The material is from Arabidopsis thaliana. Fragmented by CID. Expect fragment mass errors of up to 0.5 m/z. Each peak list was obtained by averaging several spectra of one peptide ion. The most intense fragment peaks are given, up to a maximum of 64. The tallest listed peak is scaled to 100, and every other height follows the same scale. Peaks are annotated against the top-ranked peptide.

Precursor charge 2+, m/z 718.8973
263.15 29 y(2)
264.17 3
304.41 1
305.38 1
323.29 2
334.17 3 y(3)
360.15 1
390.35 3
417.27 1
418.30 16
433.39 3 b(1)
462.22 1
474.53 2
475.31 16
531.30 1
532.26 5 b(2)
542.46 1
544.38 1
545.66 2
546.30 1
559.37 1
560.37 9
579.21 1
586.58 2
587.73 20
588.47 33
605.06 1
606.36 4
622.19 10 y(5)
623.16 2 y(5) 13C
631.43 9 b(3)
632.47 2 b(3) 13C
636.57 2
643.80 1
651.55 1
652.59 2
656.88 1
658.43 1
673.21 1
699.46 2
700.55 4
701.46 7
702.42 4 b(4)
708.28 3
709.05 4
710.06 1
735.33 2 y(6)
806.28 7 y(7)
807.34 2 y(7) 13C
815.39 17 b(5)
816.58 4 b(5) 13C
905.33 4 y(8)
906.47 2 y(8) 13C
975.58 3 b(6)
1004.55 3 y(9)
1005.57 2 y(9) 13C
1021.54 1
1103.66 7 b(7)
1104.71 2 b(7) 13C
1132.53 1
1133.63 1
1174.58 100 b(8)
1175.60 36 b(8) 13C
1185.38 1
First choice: (+304.21)-QVVALC(+57.02)QAPF
ID confidence: 0.99
Modified residues: an iTRAQ 8-plex tag on the N-terminus and carbamidomethylation on C6; Calculated monoisotopic mass: 1435.7800 Da; Matched intensity: 61%; Order taken from the database: P9-F10